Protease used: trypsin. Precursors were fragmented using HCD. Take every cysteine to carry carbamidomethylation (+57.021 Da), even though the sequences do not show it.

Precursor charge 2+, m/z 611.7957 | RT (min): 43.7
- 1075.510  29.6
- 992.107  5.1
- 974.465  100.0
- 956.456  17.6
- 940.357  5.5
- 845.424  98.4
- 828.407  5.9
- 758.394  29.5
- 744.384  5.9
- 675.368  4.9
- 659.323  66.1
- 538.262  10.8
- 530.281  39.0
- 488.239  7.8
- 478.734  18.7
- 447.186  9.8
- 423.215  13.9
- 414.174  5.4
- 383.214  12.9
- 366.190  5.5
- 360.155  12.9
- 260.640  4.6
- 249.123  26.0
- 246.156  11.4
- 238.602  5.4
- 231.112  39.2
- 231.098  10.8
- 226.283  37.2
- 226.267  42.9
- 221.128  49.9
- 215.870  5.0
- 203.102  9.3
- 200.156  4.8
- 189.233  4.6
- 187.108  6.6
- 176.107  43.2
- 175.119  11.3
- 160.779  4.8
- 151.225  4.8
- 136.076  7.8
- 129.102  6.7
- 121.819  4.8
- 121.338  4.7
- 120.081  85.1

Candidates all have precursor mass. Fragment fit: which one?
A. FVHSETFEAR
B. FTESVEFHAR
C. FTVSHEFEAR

B - FTESVEFHAR.

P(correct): 0.99
Assigned peaks:
  120.081 Imm-F
  175.119 y1
  187.108 internal SV
  203.102 internal TE-28
  221.128 a2
  231.098 internal TE
  231.112 b2-18
  246.156 y2
  249.123 b2
  360.155 b3-18
  366.190 y3-17
  383.214 y3
  414.174 internal EFH
  423.215 y7(2+)
  447.186 b4-18
  478.734 y8-18(2+)
  530.281 y4
  538.262 y9(2+)
  659.323 y5
  758.394 y6
  845.424 y7
  956.456 y8-18
  974.465 y8
  1075.510 y9